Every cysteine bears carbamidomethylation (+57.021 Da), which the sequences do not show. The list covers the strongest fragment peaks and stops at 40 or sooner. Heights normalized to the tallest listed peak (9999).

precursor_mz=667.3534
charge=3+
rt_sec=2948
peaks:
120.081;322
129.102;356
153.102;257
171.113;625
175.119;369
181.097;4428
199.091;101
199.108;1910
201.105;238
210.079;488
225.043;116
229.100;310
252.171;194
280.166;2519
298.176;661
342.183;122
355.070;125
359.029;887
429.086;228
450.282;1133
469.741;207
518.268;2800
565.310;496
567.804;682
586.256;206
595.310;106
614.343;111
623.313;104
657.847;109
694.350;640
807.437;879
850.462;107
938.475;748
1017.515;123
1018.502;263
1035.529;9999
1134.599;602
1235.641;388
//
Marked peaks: 175.12 y1; 450.28 y3; 565.31 y4; 694.35 y5; 807.44 y6; 938.48 y7; 469.74 y7²⁺; 1035.53 y8; 518.27 y8²⁺; 1134.60 y9; 567.80 y9²⁺; 1235.64 y10; 1017.52 y8-H2O; 1018.50 y8-NH3; 657.85 y11-H2O²⁺; 171.11 internal PT-CO; 181.10 internal PT-H2O; 199.11 internal PT; 201.11 internal PM-CO; 229.10 internal PM; 280.17 internal PTV-H2O; 298.18 internal PTV; 342.18 internal PML; 586.26 internal PMLED; 120.08 F immonium
Likeliest peptide: [+43.0058]-VIHFQPTVPMLEDKFR (near certain, 99%)
PTMs: carbamylation on the N-terminus; Elemental formula: C92H142N24O24S; Calculated monoisotopic mass: 1999.0350 Da; Precursor mass error: +1.7 ppm; Intensity explained: 91%; Protein: Transmembrane protein 266 (TMEM266, Q2M3C6); Location: 493-508; Protein's organism: Homo sapiens; Measured neutral mass: 1999.038 Da

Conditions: The specimen is from Homo sapiens. The spectra were recorded with HCD fragmentation.